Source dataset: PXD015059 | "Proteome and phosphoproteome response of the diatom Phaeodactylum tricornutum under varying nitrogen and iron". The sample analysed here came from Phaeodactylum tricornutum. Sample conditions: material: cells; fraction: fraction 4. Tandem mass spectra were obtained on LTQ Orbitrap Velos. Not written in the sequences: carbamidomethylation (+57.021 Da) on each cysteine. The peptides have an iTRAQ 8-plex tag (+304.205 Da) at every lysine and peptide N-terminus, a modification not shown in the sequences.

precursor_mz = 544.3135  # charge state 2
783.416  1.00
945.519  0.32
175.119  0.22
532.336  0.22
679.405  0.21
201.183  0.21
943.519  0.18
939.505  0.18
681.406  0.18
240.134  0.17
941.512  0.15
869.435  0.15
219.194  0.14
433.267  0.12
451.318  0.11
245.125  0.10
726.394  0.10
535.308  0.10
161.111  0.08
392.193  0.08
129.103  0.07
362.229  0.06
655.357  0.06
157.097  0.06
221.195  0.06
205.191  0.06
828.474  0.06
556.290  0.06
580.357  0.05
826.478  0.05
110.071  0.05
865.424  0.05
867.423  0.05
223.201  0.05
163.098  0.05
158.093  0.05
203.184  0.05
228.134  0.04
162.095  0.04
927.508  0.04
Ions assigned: {"y1 +R": 175.119, "y4 +FFS": 556.290, "y5 +V": 655.357, "y6 +A": 726.394, "b1 +G": 362.229, "b2 +A": 433.267, "b3 +V": 532.336, "b4 +F": 679.405, "b5 +F": 826.478, "y1-NH3": 158.093, "y2-NH3": 245.125, "y3-NH3": 392.193, "p-H2O^2": 535.308}
Matches:
1. GAVFFSR [secure]
Chemical formula: C44[13C]7H78N13[15N]O12; Calculated monoisotopic mass: 1086.6129 Da; Precursor mass error: -0.4 ppm; Measured neutral mass: 1086.612 Da; Stretches of unproven order: none